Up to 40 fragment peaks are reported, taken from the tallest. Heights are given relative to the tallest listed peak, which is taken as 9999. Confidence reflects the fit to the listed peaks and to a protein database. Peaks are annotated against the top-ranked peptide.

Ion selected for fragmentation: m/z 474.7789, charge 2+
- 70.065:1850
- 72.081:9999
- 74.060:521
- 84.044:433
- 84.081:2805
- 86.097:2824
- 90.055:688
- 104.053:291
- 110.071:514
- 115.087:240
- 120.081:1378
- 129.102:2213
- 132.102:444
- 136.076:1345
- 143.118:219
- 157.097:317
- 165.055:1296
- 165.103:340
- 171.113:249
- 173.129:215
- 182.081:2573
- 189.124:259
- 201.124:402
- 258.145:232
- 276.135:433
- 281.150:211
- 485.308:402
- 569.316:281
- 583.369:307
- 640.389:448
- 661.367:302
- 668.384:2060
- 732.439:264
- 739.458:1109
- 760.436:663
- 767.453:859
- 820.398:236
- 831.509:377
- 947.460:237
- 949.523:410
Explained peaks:
y1 +A	90.055
y2 +V	189.124
b2 +FQ	276.135
b7	760.436
y2-H2O	171.113
a7	732.439
internal VTG	258.145
imm(V)	72.081
imm(T)	74.060
imm(Q-NH3)	84.044
imm(K-NH3)	84.081
imm(F)	120.081
Peptide call: FQKVVTGVA
Estimated confidence: strong, 90%
Formula: C44H73N11O12
Precursor mass error: -0.8 ppm
Bonds covered: 3 of 8
Protein's organism: Bos taurus
Neutral mass: 947.543 Da

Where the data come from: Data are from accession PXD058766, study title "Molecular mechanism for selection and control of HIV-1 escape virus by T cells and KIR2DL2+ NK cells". Organisms in this study: Homo sapiens and Human immunodeficiency virus 1. Recorded for this sample: strain: CD4.221-C*12:02; material: B lymphoblastoid cells; treatment: HIV-1 NL4-3 PolV472A infection; genotype: virus Pol V472A mutant; time: 3 days post infection; extract: HLA class I peptides (W6/32 immunoprecipitation); fraction: even fraction pool. Protease: none. The instrument was Q Exactive HF.